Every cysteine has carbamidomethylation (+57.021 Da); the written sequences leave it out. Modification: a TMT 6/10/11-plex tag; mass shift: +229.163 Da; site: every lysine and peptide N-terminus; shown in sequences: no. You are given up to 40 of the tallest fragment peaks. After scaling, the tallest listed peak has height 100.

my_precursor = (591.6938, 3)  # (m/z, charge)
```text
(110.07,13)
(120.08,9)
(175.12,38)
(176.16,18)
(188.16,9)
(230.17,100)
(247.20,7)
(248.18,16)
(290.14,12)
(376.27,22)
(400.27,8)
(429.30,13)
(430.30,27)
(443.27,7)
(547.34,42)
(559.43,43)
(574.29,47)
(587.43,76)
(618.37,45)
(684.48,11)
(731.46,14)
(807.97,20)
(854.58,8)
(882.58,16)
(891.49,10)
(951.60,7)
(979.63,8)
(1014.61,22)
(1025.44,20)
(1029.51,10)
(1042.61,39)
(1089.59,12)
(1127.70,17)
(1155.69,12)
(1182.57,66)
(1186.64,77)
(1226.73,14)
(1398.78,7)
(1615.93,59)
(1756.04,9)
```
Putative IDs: {"KPPTCLAGNK": "99%"}
Modifications: only the fixed ones
Precursor mass error: +0.5 ppm
Matched intensity: 57%
Backbone bonds with an ion: 7 of 9
Stretches of unproven order: P3-T4, G8-N9
Fragment assignments:
```text
(110.07,13) ?
(120.08,9) ?
(175.12,38) ?
(176.16,18) ?
(188.16,9) ?
(230.17,100) whole tag
(247.20,7) ?
(248.18,16) ?
(290.14,12) ?
(376.27,22) y1
(400.27,8) ?
(429.30,13) ?
(430.30,27) ?
(443.27,7) ?
(547.34,42) y3
(559.43,43) a1
(574.29,47) ?
(587.43,76) b1
(618.37,45) y4
(684.48,11) b2
(731.46,14) y5
(807.97,20) ?
(854.58,8) a4
(882.58,16) b4
(891.49,10) y6
(951.60,7) ?
(979.63,8) ?
(1014.61,22) a5
(1025.44,20) ?
(1029.51,10) ?
(1042.61,39) b5
(1089.59,12) y8
(1127.70,17) a6
(1155.69,12) b6
(1182.57,66) ?
(1186.64,77) y9
(1226.73,14) b7
(1398.78,7) ?
(1615.93,59) ?
(1756.04,9) ?
```

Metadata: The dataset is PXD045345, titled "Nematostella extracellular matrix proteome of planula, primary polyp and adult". The analysed material came from Nematostella vectensis. Experimental condition: material: decellularized mesoglea (extracellular matrix). The digesting enzyme was trypsin. Instrument of acquisition: Q Exactive.